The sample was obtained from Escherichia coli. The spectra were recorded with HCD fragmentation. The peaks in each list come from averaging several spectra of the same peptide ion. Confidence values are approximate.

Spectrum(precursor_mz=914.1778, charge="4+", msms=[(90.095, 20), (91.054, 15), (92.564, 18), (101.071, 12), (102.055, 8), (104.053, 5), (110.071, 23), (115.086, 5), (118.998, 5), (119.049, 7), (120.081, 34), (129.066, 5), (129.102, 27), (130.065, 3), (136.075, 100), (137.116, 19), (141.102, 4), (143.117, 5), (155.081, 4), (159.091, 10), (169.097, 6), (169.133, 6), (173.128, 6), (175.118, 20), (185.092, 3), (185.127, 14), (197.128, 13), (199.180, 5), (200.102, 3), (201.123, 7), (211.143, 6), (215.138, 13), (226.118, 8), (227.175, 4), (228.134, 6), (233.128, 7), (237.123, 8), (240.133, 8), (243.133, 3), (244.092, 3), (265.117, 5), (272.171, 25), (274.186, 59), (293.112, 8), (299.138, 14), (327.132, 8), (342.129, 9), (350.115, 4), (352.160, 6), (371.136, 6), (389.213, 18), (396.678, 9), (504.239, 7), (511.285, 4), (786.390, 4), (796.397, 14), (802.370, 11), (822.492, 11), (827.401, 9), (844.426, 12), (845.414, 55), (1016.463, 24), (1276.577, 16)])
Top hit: E(pyro)IPDEVHVDPYLCTYYYEINNQKPPFN(deam)DVR (confidence 85%)
Mods: cyclisation to pyroglutamate on E1 and deamidation on N27
Calculated monoisotopic mass: 3652.6821 Da
Protein match: Periplasmic oligopeptide-binding protein OppA (oppA, P23843)
Species: Escherichia coli
Order not fixed by the main ion series: E1-H7, V8-D9, P10-Y11, L12-Y17, E18-K23, P24-F26
Peak identities: 101.071 = imm(Q), 102.055 = imm(E), 110.071 = imm(H), 120.081 = imm(F), 136.075 = imm(Y), 175.118 = y1, 197.128 = a2, 211.143 = int(IP), 215.138 = int(EI-CO), 228.134 = int(IN), 237.123 = int(TY-CO), 243.133 = int(EI), 265.117 = int(TY), 274.186 = y2, 293.112 = int(YE), 299.138 = int(YY-CO), 327.132 = int(YY), 342.129 = int(PDE), 352.160 = int(HVD), 389.213 = y3, 504.239 = y4, 786.390 = y13^2, 802.370 = b7, 827.401 = y7-H2O, 845.414 = y7, 1016.463 = b9, 1276.577 = b11